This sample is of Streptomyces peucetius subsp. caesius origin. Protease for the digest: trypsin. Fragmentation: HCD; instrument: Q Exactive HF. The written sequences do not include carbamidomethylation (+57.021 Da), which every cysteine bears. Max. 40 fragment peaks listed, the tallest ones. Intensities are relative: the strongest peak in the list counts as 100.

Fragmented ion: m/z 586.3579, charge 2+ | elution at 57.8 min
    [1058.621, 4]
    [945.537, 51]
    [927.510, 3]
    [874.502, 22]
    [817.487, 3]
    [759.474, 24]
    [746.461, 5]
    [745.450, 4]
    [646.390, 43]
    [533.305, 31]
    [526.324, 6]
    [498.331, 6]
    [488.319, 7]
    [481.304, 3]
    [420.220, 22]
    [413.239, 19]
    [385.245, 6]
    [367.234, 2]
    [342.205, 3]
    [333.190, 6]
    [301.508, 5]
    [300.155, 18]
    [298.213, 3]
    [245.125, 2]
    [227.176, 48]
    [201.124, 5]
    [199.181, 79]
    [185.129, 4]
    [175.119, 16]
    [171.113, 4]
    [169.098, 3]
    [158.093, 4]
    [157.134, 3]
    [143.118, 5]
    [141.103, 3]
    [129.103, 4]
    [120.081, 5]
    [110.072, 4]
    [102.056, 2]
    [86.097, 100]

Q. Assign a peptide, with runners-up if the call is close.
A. {"LLADILISASR": 0.99}

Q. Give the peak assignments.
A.
86.097  L/I immonium
199.181  a2
945.537  y9
227.176  b2
646.390  y6
533.305  y5
759.474  y7
874.502  y8
420.220  y4
413.239  b4
300.155  int. LAD
175.119  y1
526.324  b5
385.245  a4
333.190  y3
498.331  a5
201.124  int. IS
1058.621  y10
158.093  y1-NH3
185.129  int. LA
298.213  b3
342.205  int. DIL
157.134  int. LA-CO
245.125  y2-NH3

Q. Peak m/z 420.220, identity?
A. m/z 420.220 = y4; the last 4 residues (SASR), charge 1+.

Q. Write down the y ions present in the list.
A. y1, y3, y4, y5, y6, y7, y8, y9 and y10.